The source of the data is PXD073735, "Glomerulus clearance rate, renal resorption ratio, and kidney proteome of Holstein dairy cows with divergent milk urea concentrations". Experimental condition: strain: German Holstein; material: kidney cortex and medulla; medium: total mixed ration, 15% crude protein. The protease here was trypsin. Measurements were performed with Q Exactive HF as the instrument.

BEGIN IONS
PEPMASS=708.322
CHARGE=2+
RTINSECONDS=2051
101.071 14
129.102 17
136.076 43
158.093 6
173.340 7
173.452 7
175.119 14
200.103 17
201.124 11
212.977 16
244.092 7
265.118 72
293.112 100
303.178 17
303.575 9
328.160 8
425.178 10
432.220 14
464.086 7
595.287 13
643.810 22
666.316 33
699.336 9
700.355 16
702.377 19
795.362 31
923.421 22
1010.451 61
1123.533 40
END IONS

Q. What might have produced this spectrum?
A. YEISQEAYEQR
Match probability: 0.90

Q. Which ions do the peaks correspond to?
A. y1 = 175.119; y2 = 303.178; y3 = 432.220; y4 = 595.287; y5 = 666.316; y6 = 795.362; y7 = 923.421; y8 = 1010.451; y9 = 1123.533; b2 = 293.112; y1-NH3 = 158.093; a2 = 265.118; int IS = 201.124; Q immonium = 101.071; Y immonium = 136.076

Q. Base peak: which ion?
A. It is b2 at m/z 293.112: the first 2 residues (YE), charge 1+.

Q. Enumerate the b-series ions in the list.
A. b2.

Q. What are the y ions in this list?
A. y1, y2, y3, y4, y5, y6, y7, y8 and y9.

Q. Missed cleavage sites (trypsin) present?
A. Zero missed sites.